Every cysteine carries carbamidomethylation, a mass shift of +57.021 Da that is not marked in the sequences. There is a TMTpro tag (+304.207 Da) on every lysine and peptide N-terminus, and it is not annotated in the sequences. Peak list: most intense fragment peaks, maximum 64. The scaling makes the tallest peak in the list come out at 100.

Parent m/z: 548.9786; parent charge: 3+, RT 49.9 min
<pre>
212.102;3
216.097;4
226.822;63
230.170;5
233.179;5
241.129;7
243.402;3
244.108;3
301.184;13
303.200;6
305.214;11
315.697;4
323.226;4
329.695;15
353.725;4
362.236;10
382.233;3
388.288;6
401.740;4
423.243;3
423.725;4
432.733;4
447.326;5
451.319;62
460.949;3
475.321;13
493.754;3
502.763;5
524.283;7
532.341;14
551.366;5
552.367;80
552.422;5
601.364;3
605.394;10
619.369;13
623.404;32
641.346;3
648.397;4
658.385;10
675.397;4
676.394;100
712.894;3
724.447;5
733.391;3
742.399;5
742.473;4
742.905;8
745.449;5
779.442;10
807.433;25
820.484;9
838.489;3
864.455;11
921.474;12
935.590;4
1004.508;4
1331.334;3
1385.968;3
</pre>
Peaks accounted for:
| m/z | ion |
|---|---|
| 451.319 | y1 +K |
| 552.367 | y2 +T |
| 623.404 | y3 +A |
| 724.447 | y4 +T |
| 838.489 | y6 +GG |
| 362.236 | b1 +G |
| 475.321 | b2 +I |
| 532.341 | b3 +G |
| 619.369 | b4 +S |
| 676.394 | b5 +G |
| 807.433 | b6 +M |
| 864.455 | b7 +G |
| 921.474 | b8 +G |
| 605.394 | y3-H2O |
| 303.200 | y3-H2O^2 |
| 353.725 | y4-H2O^2 |
| 382.233 | y5-H2O^2 |
| 820.484 | y6-H2O |
| 601.364 | b4-H2O |
| 658.385 | b5-H2O |
| 1004.508 | b9-H2O |
| 447.326 | a2 |
| 648.397 | a5 |
| 779.442 | a6 |
| 216.097 | int GGT |
| 305.214 | tag ion |
Assignment: GIGSGMGGTATK
Estimated confidence: confident, 99%
Modifications: only the fixed ones
Molecular formula: C57[13C]14H123N15[15N]4O22S
Monoisotopic mass: 1643.9162 Da
Precursor error: -1.3 ppm
Protein: Large ribosomal subunit protein uL15 (rplO, Q6MJ31)
Position in protein: 23-34
Taxon: Bdellovibrio bacteriovorus
Measured neutral mass: 1643.914 Da
Order not shown by the fragments: none

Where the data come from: The sample was prepared from Bdellovibrio bacteriovorus HD100. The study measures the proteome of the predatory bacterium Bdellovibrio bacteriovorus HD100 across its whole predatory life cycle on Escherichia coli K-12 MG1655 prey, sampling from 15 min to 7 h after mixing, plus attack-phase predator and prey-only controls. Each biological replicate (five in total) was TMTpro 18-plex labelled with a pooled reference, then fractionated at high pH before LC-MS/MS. Sample conditions: strain: HD100 and K-12 MG1655; material: cell pellet; genotype: wild type; medium: Ca/HEPES buffer. enzyme=trypsin. Recorded on Orbitrap Fusion Lumos.